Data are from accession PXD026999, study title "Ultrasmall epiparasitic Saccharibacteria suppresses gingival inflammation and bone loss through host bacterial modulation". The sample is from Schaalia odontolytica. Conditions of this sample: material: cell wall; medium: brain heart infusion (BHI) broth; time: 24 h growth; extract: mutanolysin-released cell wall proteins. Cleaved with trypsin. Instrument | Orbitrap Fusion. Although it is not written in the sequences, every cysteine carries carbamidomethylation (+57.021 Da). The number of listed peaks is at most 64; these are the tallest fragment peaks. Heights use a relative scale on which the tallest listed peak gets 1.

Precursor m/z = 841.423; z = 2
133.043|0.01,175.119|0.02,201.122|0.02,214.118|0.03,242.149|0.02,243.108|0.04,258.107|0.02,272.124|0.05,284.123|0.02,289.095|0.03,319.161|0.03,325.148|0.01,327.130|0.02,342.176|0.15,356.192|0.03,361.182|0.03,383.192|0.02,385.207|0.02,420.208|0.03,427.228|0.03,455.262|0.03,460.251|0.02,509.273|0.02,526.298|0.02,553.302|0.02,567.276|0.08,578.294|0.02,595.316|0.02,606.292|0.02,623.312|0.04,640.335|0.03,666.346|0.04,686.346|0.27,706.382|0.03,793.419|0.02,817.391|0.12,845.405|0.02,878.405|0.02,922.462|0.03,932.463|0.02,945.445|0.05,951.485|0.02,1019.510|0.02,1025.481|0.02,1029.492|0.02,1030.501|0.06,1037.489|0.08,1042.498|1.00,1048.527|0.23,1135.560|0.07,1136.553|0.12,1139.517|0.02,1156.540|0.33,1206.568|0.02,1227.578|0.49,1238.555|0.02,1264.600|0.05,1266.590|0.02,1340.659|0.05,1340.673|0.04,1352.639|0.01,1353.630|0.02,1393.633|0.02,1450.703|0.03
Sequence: VNQIANPQMPEVGER, 0.99
Modifications: none | Calculated mass: 1680.8254 Da | Explained intensity: 67% | Bonds covered: 11 of 14 | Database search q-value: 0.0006 | From protein: Polyribonucleotide nucleotidyltransferase (pnp, A0A6N2UAL8) | Position in protein: 645-659 | Species: Schaalia odontolytica | Precursor neutral mass: 1680.831 Da | Peptide ends: one end was not made by the enzyme | Residues whose order the peaks leave open: V1-N2, P10-E11, G13-E14
Peak annotations: 1042.498 (y9), 1227.578 (y11), 1156.540 (y10), 686.346 (y6), 342.176 (b3), 817.391 (y7), 945.445 (y8), 1340.659 (y12), 623.312 (b6-NH3), 243.108 (NQ internal), 356.192 (NQI internal), 1450.703 (y13-H2O), 427.228 (NQIA internal), 361.182 (y3), 455.262 (b4), 214.118 (b2), 640.335 (b6), 526.298 (b5), 460.251 (y4), 383.192 (PEVG internal), 242.149 (QI internal), 1139.517 (y10-NH3), 175.119 (y1), 509.273 (b5-NH3), 325.148 (b3-NH3)